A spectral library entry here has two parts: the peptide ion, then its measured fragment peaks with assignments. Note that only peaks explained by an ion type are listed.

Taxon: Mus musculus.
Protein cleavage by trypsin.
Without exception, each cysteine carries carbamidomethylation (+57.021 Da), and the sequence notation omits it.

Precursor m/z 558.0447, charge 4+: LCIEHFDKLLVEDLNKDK
110.071 46 imm(H); 120.081 76 imm(F); 129.102 100 y_1-H2O; 130.086 26 y_1-NH3
147.113 41 y_1; 246.127 60 a_2; 262.140 18 y_2; 274.122 46 b_2
390.233 17 y_3; 480.755 18 y_8++; 487.254 14 y_4-NH3; 504.277 32 y_4
513.247 17 b_8-H2O++; 522.251 30 b_8++; 571.974 14 y_14+++; 572.309 19 y_14+++ isotope
578.795 23 b_9++; 617.367 29 y_5; 706.031 20 y_17+++; 706.363 32 y_17+++ isotope
732.385 35 y_6; 788.934 14 y_13++; 843.417 14 y_7-H2O; 857.461 14 y_14++
861.430 63 y_7; 960.500 50 y_8; 1073.582 23 y_9
Confidence: 99%